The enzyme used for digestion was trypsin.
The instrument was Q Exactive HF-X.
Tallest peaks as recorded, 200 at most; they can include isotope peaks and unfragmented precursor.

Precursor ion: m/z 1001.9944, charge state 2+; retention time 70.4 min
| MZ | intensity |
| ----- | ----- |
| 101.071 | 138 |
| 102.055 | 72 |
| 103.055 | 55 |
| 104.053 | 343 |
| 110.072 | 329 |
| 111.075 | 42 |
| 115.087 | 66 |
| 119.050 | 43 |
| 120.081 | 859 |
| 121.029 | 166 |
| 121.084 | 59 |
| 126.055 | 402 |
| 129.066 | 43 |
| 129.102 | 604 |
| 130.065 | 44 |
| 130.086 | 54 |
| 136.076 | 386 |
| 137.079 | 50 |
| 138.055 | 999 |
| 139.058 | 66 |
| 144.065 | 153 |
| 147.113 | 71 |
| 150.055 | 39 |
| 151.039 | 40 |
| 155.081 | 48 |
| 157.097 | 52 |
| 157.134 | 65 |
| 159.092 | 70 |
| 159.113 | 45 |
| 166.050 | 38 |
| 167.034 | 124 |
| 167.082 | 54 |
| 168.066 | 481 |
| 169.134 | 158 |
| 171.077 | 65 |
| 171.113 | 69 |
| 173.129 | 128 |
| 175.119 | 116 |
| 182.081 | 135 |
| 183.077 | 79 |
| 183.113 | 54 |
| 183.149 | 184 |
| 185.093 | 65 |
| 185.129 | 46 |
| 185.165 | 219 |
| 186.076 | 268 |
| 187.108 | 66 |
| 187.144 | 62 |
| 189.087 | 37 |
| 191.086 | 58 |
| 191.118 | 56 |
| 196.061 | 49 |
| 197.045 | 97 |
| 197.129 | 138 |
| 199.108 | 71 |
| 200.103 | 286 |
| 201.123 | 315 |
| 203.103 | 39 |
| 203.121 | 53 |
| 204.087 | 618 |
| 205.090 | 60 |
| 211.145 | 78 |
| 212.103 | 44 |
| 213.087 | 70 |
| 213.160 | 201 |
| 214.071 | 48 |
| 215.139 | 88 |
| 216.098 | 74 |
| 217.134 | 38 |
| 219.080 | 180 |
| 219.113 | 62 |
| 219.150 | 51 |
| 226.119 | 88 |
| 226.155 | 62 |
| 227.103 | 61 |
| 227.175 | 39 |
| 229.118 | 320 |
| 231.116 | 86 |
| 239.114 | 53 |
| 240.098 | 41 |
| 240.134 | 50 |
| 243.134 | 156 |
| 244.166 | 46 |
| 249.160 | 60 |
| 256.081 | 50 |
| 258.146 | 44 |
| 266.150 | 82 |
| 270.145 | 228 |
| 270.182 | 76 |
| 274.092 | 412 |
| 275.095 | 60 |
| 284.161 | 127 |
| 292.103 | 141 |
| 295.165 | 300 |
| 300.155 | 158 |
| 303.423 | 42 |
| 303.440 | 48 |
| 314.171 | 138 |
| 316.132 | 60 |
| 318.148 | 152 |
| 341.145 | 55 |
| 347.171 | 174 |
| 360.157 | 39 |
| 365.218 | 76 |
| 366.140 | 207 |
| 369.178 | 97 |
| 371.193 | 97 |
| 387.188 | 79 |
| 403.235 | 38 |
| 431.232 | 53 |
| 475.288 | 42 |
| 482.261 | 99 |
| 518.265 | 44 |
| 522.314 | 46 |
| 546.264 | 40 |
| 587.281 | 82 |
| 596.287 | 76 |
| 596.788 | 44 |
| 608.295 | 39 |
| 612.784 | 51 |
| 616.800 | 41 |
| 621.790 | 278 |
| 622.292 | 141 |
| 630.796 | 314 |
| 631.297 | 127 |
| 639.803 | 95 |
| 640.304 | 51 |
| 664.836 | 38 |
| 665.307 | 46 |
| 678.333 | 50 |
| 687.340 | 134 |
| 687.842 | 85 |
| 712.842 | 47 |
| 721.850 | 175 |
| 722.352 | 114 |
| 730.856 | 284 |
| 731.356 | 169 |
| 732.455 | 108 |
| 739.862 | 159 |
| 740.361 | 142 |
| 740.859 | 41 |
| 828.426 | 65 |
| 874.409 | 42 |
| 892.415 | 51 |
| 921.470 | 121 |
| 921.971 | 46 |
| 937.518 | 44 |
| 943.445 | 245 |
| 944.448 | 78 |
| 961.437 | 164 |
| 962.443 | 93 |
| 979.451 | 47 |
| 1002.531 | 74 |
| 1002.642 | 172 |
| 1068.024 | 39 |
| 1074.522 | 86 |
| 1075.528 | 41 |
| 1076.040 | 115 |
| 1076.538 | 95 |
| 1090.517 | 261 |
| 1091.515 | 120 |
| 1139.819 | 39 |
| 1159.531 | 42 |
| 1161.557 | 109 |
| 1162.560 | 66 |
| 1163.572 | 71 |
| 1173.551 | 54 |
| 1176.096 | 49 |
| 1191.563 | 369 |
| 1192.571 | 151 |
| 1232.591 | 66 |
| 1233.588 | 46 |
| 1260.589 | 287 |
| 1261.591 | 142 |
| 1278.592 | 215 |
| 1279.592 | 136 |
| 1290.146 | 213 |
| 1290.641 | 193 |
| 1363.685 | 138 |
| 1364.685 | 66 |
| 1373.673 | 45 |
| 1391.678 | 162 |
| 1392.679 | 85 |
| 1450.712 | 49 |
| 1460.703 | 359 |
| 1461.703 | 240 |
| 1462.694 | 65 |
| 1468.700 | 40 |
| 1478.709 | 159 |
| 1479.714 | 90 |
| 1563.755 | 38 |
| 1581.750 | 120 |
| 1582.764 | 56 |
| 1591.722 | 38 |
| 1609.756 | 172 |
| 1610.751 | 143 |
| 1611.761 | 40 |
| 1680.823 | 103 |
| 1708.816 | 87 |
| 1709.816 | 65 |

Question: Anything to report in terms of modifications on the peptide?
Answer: None to report.

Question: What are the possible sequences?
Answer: DLASLGRDDFTSLSMVLY
How sure: confident

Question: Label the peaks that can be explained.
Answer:
Imm-F	120.08
Imm-Y	136.08
b11	1191.56
b14-H2O	1460.70
Imm-M	104.05
b2	229.12
a2	201.12
b12-H2O++	630.80
y2	295.17
b12-H2O	1260.59
b14-H2O++	730.86
b10	1090.52
b9	943.45
b14-H2O isotope	1461.70
b12	1278.59
b15	1609.76
b14-H2O++ isotope	731.36
b13	1391.68
b14++	739.86
b14	1478.71
b3	300.16
int. SMV	318.15
b11 isotope	1192.57
b15 isotope	1610.75
b14++ isotope	740.36
b12-H2O isotope	1261.59
a13	1363.69
b12 isotope	1279.59
y1	182.08
b13-H2O++	687.34
b12-H2O++ isotope	631.30
a15	1581.75
b10 isotope	1091.52
a16	1680.82
b5-H2O	482.26
b4-H2O	369.18
b12++	639.80
b14 isotope	1479.71
b16	1708.82
b13 isotope	1392.68
b13-H2O++ isotope	687.84
b11-H2O++	587.28
b4	387.19
b9 isotope	944.45
b11++	596.29
a11	1163.57
a13 isotope	1364.69
b14-H2O 2nd isotope	1462.69
b16 isotope	1709.82
b8	828.43
Imm-F isotope	121.08
a15 isotope	1582.76
b11-H2O	1173.55
int. LSMV	431.23
b12++ isotope	640.30
int. SLG-H2O	240.13
Imm-Y isotope	137.08
a14	1450.71
b13-H2O	1373.67
b11++ isotope	596.79
int. SLG	258.15
b14++ 2nd isotope	740.86
b15 2nd isotope	1611.76
b15-H2O	1591.72

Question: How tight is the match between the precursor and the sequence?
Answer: With a calculated m/z of 1001.9931, the error comes to +1.2 ppm.